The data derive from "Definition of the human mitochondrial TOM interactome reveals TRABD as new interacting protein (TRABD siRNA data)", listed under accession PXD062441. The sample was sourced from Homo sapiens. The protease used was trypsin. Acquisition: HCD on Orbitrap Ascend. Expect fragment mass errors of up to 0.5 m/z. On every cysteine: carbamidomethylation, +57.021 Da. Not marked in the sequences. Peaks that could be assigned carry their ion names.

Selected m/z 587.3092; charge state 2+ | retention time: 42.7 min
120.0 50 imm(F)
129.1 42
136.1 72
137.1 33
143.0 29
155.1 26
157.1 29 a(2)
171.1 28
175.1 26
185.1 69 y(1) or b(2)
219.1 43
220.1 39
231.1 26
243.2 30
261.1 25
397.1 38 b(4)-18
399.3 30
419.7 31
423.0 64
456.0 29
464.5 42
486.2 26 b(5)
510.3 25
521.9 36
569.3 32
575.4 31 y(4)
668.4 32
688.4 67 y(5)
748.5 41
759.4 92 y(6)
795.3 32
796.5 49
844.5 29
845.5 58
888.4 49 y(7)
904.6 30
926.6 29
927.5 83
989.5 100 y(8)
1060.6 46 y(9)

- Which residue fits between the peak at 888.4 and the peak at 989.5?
  gap=101.1; residue=threonine (T); residue mass=101.0

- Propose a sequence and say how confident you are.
  IATEAIENFR(+10)
Reliability: almost certain, 99%